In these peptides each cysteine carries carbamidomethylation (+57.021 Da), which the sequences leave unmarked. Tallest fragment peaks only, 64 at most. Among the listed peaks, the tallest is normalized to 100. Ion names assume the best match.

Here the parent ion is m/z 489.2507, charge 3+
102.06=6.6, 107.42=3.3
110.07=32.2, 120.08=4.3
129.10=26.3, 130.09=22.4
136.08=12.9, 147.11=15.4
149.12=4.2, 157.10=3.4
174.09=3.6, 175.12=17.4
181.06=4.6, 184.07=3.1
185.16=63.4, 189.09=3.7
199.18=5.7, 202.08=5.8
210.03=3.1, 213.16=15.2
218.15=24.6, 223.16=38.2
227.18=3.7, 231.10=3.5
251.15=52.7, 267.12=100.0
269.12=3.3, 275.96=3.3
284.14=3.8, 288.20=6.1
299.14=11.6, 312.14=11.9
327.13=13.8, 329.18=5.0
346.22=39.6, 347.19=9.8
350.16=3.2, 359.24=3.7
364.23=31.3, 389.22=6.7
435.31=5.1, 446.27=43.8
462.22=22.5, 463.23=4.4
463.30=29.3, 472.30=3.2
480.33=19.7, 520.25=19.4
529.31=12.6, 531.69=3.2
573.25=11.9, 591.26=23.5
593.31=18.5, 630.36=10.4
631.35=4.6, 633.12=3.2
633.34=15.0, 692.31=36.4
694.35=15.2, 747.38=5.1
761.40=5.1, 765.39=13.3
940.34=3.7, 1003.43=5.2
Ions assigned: 102.06 = Imm-E; 175.12 = y1; 185.16 = a2; 213.16 = b2; 288.20 = y2; 359.24 = y3; 446.27 = y4; 529.31 = y5-CH4SO; 593.31 = y5; 630.36 = y6-CH4SO; 694.35 = y6; 747.38 = y7-H2O; 765.39 = y7; 1003.43 = b10-NH3
Proposed peptide: LVNSGTEATM[Oxidation]SAIR - 0.99
Elemental formula: C59H104N18O23S
Calculated mass: 1464.7242 Da
Explained intensity: 24%
Bonds covered: 8 of 13
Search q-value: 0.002
Protein match: Glutamate-1-semialdehyde 2,1-aminomutase (hemL, Q9ZMD0)
Protein positions: 113-126
Organism: Helicobacter pylori
Measured neutral mass: 1464.730 Da

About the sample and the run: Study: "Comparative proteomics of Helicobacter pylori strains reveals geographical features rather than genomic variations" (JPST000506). The sample: organism: Helicobacter pylori. Peptides were generated by digestion with trypsin.